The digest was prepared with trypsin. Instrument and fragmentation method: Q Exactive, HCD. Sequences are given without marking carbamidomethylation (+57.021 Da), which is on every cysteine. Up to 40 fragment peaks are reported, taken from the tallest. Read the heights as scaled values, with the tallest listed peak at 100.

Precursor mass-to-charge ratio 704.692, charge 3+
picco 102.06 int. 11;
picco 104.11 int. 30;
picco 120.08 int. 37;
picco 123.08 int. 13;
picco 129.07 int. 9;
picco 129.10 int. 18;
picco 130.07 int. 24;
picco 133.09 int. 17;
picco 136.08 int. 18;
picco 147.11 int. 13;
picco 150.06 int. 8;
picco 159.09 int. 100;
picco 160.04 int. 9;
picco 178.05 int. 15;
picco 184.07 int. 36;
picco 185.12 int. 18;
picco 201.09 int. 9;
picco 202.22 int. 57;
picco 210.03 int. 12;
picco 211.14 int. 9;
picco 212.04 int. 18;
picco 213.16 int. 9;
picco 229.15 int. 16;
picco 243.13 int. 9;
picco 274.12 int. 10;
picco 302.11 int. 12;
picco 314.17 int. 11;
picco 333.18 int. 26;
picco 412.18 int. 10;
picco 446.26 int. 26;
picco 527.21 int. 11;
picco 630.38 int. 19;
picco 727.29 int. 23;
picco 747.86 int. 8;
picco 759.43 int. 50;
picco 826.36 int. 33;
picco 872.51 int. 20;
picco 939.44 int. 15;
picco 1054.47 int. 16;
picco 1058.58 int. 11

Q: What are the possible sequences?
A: DPGQEAEVLDWIEAIIGEK
Estimated confidence: 0.99

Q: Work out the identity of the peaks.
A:
| m/z | ion |
|---|---|
| 102.06 | Imm-E |
| 129.10 | y1-H2O |
| 147.11 | y1 |
| 159.09 | Imm-W |
| 201.09 | internal-EA |
| 213.16 | internal-VL |
| 243.13 | internal-IE |
| 274.12 | internal-DW-CO |
| 302.11 | internal-DW |
| 314.17 | internal-IEA |
| 333.18 | y3 |
| 412.18 | internal-PGQE |
| 446.26 | y4 |
| 527.21 | b5 |
| 630.38 | y6 |
| 727.29 | b7 |
| 759.43 | y7 |
| 826.36 | b8 |
| 872.51 | y8 |
| 939.44 | b9 |
| 1054.47 | b10 |
| 1058.58 | y9 |

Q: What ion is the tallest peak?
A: m/z 159.09: Imm-W, the immonium ion of tryptophan.